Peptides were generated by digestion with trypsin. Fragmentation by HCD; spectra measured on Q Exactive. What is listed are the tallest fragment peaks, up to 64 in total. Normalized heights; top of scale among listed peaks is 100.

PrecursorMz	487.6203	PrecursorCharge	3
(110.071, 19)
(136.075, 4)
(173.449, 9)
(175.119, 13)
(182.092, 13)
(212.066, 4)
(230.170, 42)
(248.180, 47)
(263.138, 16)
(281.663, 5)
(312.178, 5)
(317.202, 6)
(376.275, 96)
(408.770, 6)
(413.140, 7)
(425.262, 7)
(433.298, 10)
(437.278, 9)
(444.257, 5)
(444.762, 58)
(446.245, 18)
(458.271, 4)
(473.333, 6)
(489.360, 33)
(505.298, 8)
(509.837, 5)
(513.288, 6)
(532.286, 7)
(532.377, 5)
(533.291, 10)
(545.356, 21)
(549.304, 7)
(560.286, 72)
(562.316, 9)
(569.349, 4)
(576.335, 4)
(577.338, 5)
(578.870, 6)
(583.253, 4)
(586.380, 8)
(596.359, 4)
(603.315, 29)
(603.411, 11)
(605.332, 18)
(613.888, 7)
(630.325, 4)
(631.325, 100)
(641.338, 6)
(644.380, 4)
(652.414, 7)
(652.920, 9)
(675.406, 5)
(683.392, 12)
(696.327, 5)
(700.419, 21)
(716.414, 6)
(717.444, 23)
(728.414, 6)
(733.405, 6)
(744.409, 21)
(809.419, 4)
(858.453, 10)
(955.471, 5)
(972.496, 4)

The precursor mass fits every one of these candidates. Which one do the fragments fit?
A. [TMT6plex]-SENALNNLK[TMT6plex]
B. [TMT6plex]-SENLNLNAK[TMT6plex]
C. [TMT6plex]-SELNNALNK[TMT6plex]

(A)
Per candidate, the matched b and y ions number 10 for A, 4 for B and 5 for C.

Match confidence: 0.99
Fragment annotation:
- b4, 631.325
- y1, 376.275
- b3, 560.286
- cleaved tag, 230.170
- y2, 489.360
- y4, 717.444
- y4-NH3, 700.419
- b5, 744.409
- b2, 446.245
- b6, 858.453
- y3-NH3, 586.380
- a5, 716.414
- b1, 317.202
- b7-NH3, 955.471
- b7, 972.496